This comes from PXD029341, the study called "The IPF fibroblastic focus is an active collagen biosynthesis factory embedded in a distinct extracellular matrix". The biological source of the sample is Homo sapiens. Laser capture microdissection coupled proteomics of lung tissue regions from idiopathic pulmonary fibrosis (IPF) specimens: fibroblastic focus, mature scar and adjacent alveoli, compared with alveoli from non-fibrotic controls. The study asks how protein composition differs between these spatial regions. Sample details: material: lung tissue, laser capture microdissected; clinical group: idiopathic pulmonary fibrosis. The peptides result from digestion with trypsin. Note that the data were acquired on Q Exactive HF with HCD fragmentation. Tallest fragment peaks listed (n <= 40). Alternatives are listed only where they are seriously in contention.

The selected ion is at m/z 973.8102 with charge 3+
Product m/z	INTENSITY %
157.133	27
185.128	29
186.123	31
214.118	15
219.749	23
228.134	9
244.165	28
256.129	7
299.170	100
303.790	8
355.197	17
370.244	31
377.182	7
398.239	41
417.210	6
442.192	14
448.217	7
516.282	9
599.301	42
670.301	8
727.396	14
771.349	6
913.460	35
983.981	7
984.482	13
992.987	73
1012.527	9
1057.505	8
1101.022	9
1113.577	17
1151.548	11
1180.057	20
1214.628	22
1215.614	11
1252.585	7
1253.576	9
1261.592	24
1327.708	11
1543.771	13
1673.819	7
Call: AINVYGTSEPSQESELTTVGEKPEEPK
Estimated confidence: very strong
Modifications: none | Elemental formula: C125H199N31O49 | Calculated monoisotopic mass: 2918.4033 Da | Intensity explained: 87% | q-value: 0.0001 | Taxon: Homo sapiens | Observed mass: 2918.409 Da | Residues whose order the peaks leave open: A1-I2, P10-E13, S14-E15, G20-E21, P23-E25, P26-K27
Fragment ions:
244.165  y2
599.301  y5
727.396  y6
913.460  y8
1012.527  y9
1113.577  y10
1214.628  y11
1327.708  y12
1543.771  y14
992.987  y18^2
1057.505  y19^2
1101.022  y20^2
1151.548  y21^2
1180.057  y22^2
1261.592  y23^2
185.128  b2
299.170  b3
398.239  b4
355.197  y3-H2O
983.981  y18-H2O^2
984.482  y18-NH3^2
1252.585  y23-H2O^2
157.133  a2
370.244  a4
186.123  internal-NV-CO
214.118  internal-NV
228.134  internal-IN
377.182  internal-NVY
442.192  internal-EPSQ